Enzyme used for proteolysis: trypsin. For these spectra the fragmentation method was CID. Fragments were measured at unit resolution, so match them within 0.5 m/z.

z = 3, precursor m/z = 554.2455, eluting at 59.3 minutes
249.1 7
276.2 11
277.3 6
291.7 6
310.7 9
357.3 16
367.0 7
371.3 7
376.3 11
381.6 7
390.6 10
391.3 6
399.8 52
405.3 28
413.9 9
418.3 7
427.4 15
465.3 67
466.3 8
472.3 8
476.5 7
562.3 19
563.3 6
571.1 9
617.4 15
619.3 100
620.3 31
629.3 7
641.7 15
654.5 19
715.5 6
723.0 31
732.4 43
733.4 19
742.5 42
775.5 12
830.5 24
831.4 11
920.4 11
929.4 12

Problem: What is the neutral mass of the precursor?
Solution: Taking the proton mass 1.00728 off the m/z and then multiplying by 3 gives 1659.715 Da.

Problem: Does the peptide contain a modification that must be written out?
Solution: No, nothing to report.

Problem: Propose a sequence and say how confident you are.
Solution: TDHYSHGMIGWNSR [firm]

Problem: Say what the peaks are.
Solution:
  310.7 b8+++ or y5++
  371.3 b6++
  390.6 b7-H2O++
  399.8 b7++
  465.3 b8++
  562.3 y4
  563.3 y4 isotope
  619.3 y5
  620.3 y5 isotope
  654.5 y11++
  715.5 y6-NH3
  723.0 y12++
  732.4 y6
  733.4 y6 isotope
  920.4 y8
  929.4 b8

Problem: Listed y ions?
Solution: y4, y5, y6, y8, y11 and y12.